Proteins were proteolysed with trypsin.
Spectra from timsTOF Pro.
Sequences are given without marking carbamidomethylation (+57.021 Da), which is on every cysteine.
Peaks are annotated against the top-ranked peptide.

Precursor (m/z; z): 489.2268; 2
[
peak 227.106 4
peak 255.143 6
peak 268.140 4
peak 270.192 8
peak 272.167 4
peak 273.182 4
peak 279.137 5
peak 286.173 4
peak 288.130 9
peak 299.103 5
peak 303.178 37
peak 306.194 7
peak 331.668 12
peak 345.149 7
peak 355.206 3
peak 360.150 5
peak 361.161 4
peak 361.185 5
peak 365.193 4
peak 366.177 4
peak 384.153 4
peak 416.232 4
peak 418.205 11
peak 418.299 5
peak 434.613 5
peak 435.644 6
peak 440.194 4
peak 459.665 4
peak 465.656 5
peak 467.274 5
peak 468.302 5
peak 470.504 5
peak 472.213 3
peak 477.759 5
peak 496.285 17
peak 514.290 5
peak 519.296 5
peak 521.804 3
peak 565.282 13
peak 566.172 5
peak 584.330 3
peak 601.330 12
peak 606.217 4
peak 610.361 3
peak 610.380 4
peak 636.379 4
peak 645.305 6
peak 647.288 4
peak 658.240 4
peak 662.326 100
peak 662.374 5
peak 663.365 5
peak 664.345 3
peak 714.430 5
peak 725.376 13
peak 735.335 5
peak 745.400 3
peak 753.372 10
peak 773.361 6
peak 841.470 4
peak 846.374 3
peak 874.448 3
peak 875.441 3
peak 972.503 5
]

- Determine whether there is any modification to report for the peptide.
  Nope.

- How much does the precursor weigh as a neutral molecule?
  Take the m/z, subtract 1.00728, multiply what remains by 2, and you get 976.439 Da.

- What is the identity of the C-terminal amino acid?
  The residue is arginine (R).

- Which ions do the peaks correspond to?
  [(303.178, "y2"), (331.668, "y5(2+)"), (418.205, "y3"), (645.305, "y5-NH3"), (662.326, "y5"), (773.361, "y6-H2O")]

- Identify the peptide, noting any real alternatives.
  WEPFDQR - 0.95

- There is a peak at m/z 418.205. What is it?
  Peak at m/z 418.205, assigned y3: the last 3 residues (DQR), charge 1+.

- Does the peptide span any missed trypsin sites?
  Zero.

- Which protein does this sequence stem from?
  Aerobic-type carbon monoxide dehydrogenase, large subunit CoxL (CCNA_00021, A0A0H3C4A2), residues 320 to 326.